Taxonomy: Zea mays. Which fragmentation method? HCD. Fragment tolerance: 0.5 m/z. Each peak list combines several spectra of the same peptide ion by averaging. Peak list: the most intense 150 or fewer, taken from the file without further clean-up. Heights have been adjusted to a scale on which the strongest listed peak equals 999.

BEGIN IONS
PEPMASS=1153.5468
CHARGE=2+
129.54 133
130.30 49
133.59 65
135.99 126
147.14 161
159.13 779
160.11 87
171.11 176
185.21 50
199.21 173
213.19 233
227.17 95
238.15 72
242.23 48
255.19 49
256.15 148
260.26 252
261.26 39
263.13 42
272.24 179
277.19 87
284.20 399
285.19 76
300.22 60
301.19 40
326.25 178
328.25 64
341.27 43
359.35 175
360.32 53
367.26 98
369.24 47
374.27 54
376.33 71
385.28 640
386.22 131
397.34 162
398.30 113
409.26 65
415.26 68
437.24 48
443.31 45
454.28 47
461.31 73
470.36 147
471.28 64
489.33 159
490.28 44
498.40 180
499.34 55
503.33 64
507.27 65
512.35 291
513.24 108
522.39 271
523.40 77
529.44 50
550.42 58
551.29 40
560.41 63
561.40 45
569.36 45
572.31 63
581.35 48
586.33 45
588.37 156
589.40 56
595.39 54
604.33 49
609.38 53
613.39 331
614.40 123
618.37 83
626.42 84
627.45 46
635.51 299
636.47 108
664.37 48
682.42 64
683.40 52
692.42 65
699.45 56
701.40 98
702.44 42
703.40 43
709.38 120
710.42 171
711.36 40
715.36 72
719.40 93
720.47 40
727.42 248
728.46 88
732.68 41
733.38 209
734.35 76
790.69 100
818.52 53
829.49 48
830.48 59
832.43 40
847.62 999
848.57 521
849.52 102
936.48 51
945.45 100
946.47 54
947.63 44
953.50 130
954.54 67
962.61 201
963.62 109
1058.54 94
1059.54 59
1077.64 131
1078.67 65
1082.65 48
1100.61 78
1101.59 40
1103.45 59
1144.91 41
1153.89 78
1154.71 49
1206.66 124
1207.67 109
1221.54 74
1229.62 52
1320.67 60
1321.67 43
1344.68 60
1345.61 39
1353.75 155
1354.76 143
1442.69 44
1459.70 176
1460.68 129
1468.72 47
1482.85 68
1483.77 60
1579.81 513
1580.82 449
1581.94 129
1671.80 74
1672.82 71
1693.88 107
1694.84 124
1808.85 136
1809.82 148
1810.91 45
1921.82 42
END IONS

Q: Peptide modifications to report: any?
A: No, nothing to report.

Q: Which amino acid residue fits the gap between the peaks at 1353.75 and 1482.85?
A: The distance between the peaks is 129.10, which fits the residue mass of glutamate (E), 129.04.

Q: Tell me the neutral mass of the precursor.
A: (m/z − 1.00728) × 2 = 2305.079 Da.

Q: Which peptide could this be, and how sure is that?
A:
- TPWIDNPEFEDDPDLYVLK 99%

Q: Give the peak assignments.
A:
147.14 y1
159.13 imm(W)
171.11 a2
199.21 b2
242.23 y2-H2O
260.26 y2
341.27 y3-H2O
359.35 y3
360.32 y3 iso1
367.26 b3-H2O
385.28 b3
386.22 b3 iso1
470.36 a4
498.40 b4
499.34 b4 iso1
522.39 y4
523.40 y4 iso1
595.39 b5-H2O
613.39 b5
614.40 b5 iso1
635.51 y5
636.47 y5 iso1
699.45 a6
709.38 b6-H2O
710.42 b6-NH3
711.36 b6-NH3 iso1
727.42 b6
728.46 b6 iso1
790.69 y13++
829.49 y7-H2O
830.48 y7-NH3
847.62 y7
848.57 y7 iso1
936.48 b8-NH3
953.50 b8
954.54 b8 iso1
962.61 y8
963.62 y8 iso1
1077.64 y9
1078.67 y9 iso1
1082.65 b9-H2O
1100.61 b9
1101.59 b9 iso1
1206.66 y10
1207.67 y10 iso1
1229.62 b10
1344.68 b11
1345.61 b11 iso1
1353.75 y11
1354.76 y11 iso1
1442.69 b12-NH3
1459.70 b12
1460.68 b12 iso1
1482.85 y12
1483.77 y12 iso1
1579.81 y13
1580.82 y13 iso1
1671.80 b14
1672.82 b14 iso1
1693.88 y14
1694.84 y14 iso1
1808.85 y15
1809.82 y15 iso1

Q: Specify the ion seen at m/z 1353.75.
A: The ion observed at m/z 1353.75 is y11. It represents the last 11 residues (FEDDPDLYVLK), charge 1+.

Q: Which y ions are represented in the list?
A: y1, y2, y3, y4, y5, y7, y8, y9, y10, y11, y12, y13, y14 and y15.

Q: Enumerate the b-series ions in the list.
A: b2, b3, b4, b5, b6, b8, b9, b10, b11, b12 and b14.

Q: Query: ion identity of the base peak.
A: mz=847.62; ion=y7; description=the last 7 residues (PDLYVLK), charge 1+